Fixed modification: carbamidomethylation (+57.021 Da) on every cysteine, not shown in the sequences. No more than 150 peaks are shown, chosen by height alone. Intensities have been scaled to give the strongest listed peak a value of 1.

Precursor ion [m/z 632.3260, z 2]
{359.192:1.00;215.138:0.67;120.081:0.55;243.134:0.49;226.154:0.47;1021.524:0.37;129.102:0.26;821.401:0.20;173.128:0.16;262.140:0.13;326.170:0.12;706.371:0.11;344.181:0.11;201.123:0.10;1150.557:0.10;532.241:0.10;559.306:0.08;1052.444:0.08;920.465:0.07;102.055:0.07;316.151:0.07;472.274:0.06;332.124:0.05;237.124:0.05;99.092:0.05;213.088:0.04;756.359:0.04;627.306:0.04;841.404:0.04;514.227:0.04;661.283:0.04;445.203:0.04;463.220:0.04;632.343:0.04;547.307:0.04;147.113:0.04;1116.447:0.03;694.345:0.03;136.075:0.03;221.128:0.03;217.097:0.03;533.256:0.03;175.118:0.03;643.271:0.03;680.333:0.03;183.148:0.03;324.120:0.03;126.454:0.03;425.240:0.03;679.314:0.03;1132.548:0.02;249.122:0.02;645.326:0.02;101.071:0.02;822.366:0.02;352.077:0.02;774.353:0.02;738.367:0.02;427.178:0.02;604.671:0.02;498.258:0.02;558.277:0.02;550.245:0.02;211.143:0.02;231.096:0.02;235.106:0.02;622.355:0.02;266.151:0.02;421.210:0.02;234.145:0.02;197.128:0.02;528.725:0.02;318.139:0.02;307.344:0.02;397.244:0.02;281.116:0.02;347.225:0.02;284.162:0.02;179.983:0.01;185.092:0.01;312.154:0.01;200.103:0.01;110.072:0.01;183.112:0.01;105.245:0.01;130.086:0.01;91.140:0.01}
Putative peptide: IETVDFSIPKD
Probability correct: 0.99
Other contenders: none close
Error: -1.6 ppm | From protein: D-xylose 1-dehydrogenase (NADP(+), D-xylono-1,5-lactone-forming) (SMACR_02411, A0A8S8ZI70) | Protein positions: 309-319 | Taxon: Sordaria macrospora | Precursor neutral mass: 1262.637 Da | Cleavage: one end was not made by the enzyme | Residues the ladder does not order: K10-D11
Ions assigned: 262.140 -> y2 | 359.192 -> y3 | 472.274 -> y4 | 559.306 -> y5 | 706.371 -> y6 | 821.401 -> y7 | 920.465 -> y8 | 1021.524 -> y9 | 1150.557 -> y10 | 243.134 -> b2 | 344.181 -> b3 | 558.277 -> b5 | 1132.548 -> y10-18 | 326.170 -> b3-18 | 425.240 -> b4-18 | 774.353 -> b7-18 | 215.138 -> a2 | 173.128 -> int(TV-28) | 183.112 -> int(TV-18) | 183.148 -> int(IP-28) | 201.123 -> int(TV) | 211.143 -> int(IP) | 213.088 -> int(ET-18) | 217.097 -> int(FS-18) | 226.154 -> int(PK) | 231.096 -> int(ET) | 235.106 -> int(FS) | 316.151 -> int(TVD) | 463.220 -> int(TVDF) | 102.055 -> imm(E) | 120.081 -> imm(F)

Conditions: The sample was prepared from Sordaria macrospora. Experimental condition: strain: R19027 (wild type); genotype: wild type; genome: PRJNA391581; material: mycelium; time: 7 days; medium: BMM liquid medium; method: trypsin digestion, pH 8. Proteolysis was carried out with trypsin.